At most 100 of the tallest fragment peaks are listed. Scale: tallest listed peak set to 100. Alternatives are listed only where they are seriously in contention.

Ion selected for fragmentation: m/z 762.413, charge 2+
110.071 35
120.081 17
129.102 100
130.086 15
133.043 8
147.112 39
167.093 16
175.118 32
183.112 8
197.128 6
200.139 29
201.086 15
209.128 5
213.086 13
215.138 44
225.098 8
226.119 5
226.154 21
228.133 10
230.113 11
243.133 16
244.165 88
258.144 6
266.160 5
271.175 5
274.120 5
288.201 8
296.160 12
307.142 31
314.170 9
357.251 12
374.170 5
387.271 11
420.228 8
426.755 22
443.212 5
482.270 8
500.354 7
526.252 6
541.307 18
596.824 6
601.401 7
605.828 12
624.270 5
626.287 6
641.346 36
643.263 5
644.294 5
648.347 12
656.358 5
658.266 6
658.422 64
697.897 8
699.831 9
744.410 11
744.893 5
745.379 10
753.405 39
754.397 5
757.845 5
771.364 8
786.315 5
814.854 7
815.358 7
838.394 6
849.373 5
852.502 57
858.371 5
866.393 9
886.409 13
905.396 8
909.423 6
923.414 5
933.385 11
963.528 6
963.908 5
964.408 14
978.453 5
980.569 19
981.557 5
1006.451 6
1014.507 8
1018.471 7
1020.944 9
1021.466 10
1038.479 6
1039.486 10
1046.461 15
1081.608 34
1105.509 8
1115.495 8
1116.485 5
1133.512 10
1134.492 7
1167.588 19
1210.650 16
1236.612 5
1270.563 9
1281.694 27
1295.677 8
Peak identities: 175.118 y(1), 288.201 y(2), 387.271 y(3), 500.354 y(4), 601.401 y(5), 658.422 y(6), 852.502 y(7), 426.755 y(7)(2+), 980.569 y(8), 1081.608 y(9), 541.307 y(9)(2+), 1210.650 y(10), 605.828 y(10)(2+), 1281.694 y(11), 641.346 y(11)(2+), 243.133 b(2), 314.170 b(3), 443.212 b(4), 866.393 b(7), 923.414 b(8), 1236.612 b(11), 271.175 y(2)-17, 963.528 y(8)-17, 482.270 y(8)-17(2+), 596.824 y(10)-18(2+), 296.160 b(3)-18, 526.252 b(5)-18, 849.373 b(7)-17, 1006.451 b(9)-18, 215.138 a(2), 753.405 parent-18(2+), 201.086 internal AE, 230.113 internal TQ, 110.071 imm. H
Call: EIAETQH[+57.0215]GTIVIR [90%]
PTMs: carbamidomethylation on H7; Molecular formula: C65H110N20O22; Calculated mass: 1522.8104 Da; Explained intensity: 44%; Cleavages seen: 11 of 12; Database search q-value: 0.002; Observed mass: 1522.811 Da

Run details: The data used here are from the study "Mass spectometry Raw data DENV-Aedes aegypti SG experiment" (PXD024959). Organisms in this study: Aedes aegypti and Dengue virus. Protease: trypsin.